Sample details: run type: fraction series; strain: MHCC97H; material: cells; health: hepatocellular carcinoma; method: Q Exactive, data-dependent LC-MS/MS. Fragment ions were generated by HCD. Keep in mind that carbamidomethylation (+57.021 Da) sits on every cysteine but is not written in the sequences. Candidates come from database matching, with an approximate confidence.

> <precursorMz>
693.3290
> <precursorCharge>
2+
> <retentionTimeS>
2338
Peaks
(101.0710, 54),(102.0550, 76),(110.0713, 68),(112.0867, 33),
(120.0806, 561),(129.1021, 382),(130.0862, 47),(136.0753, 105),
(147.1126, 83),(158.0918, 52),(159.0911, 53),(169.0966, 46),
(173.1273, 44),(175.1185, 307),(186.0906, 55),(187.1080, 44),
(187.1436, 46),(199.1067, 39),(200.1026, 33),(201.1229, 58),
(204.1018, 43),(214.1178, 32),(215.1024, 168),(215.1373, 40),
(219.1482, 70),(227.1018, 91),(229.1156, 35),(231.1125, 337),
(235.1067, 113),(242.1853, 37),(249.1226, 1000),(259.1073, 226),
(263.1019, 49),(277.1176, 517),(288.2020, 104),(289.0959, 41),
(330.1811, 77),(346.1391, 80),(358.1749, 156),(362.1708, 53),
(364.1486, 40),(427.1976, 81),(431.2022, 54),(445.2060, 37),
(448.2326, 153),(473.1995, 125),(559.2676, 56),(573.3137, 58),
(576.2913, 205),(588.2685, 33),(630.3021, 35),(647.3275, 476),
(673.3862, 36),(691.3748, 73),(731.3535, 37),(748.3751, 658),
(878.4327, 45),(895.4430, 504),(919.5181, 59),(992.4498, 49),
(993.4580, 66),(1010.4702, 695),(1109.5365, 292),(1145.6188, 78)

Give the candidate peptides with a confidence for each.
1. EFVDFTAQCLR (very strong, 99%)

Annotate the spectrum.
249.1226	a2
1010.4702	y8
748.3751	y6
120.0806	immonium F
277.1176	b2
895.4430	y7
647.3275	y5
175.1185	y1
1109.5365	y9
259.1073	b2-18
576.2913	y4
215.1024	VD internal
358.1749	b3-18
448.2326	y3
473.1995	b4-18
235.1067	DF-28 internal
288.2020	y2
346.1391	DFT-18 internal
102.0550	a1
559.2676	y4-17
101.0710	immonium Q
431.2022	y3-17
362.1708	FVD internal
158.0918	y1-17
263.1019	DF internal
187.1080	VD-28 internal
289.0959	QC internal
364.1486	DFT internal
731.3535	y6-17
630.3021	y5-17
112.0867	immonium R-17
200.1026	AQ internal

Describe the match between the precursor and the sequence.
The computed m/z is 693.3295; the error is therefore -0.8 ppm.

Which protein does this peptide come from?
Dual specificity mitogen-activated protein kinase kinase 3 (MAP2K3, P46734), residues 297 to 307.

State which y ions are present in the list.
y1, y2, y3, y4, y5, y6, y7, y8 and y9.

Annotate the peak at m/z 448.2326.
The ion y3 gives the peak at m/z 448.2326; it corresponds to the last 3 residues (CLR), charge 1+.